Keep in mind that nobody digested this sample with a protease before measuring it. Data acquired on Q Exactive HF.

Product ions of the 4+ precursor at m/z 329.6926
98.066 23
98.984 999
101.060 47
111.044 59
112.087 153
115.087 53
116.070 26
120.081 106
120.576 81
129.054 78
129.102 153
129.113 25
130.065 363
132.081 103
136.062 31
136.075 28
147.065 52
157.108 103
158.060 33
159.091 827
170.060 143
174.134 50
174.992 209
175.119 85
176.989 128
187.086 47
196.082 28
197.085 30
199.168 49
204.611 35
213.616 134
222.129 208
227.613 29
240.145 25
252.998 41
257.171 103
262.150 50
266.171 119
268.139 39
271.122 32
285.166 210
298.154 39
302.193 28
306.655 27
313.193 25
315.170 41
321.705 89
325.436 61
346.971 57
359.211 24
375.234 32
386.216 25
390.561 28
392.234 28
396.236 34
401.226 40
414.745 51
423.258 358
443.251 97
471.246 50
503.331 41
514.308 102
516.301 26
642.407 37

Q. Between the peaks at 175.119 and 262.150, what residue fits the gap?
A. Between the peaks lies a gap of 87.031, matching serine (S), for which the residue mass is 87.032.

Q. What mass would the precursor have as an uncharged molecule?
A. First m/z − 1.00728, then × 4: 1314.741 Da.

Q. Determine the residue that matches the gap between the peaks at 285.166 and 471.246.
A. Delta = 186.080; match: tryptophan (W) (residue mass 186.079).

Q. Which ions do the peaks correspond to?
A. y1+ +R at 175.119, y2+ +S at 262.150, y4++ +LR at 266.171, y6++ +WK at 423.258, y7++ +W at 516.301, b2+ +RQ at 285.166, b3+ +W at 471.246, y1-H2O+ at 157.108, y3-NH3+ at 401.226, y4-NH3+ at 514.308, y5-NH3+ at 642.407, y5-NH3++ at 321.705, y6-NH3++ at 414.745, b2-NH3+ at 268.139, b3-NH3++ at 227.613, a1+ at 129.113, a2+ at 257.171, a3+ at 443.251, precursor-NH3++++ at 325.436, R-NH3 immonium at 112.087, W immonium at 159.091

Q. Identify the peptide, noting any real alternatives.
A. RQWWKLRSR
ID confidence: 0.99
Could also be: none

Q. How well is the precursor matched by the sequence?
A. Using the theoretical m/z of 329.6928, one obtains an error of -0.7 ppm.